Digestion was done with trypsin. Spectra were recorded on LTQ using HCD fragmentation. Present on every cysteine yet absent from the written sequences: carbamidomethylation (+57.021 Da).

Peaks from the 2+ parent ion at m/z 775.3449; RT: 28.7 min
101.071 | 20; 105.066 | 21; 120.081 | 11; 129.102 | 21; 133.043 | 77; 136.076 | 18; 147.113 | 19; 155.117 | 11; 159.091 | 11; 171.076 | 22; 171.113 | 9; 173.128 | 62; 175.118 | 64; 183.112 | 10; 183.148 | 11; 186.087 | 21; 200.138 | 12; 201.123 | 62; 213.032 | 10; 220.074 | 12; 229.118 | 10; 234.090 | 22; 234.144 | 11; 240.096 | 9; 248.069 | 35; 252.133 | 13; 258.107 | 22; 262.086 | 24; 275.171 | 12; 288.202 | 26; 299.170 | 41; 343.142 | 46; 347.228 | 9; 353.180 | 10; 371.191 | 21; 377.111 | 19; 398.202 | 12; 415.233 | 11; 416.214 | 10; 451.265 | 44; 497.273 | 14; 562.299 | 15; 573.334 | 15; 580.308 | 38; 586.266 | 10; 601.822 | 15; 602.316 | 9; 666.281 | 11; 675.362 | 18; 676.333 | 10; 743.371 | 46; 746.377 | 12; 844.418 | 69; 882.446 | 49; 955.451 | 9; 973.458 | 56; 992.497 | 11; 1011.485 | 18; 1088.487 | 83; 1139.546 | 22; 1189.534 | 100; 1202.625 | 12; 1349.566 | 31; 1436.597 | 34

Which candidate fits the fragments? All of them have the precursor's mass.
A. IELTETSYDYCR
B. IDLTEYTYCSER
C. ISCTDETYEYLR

Answer C: ISCTDETYEYLR.

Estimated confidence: very strong, 99%
Labelled peaks: 133.043 (imm. C(cam)) | 136.076 (imm. Y) | 173.128 (a2) | 175.118 (y1) | 183.112 (b2-H2O) | 201.123 (b2) | 220.074 (SC-CO internal) | 234.090 (CT-CO internal) | 248.069 (SC internal) | 262.086 (CT internal) | 288.202 (y2) | 343.142 (b3-H2O) | 377.111 (CTD internal) | 451.265 (y3) | 562.299 (y4-H2O) | 580.308 (y4) | 586.266 (y9-H2O++) | 666.281 (y10-H2O++) | 743.371 (y5) | 844.418 (y6) | 955.451 (y7-H2O) | 973.458 (y7) | 1088.487 (y8) | 1189.534 (y9) | 1349.566 (y10) | 1436.597 (y11)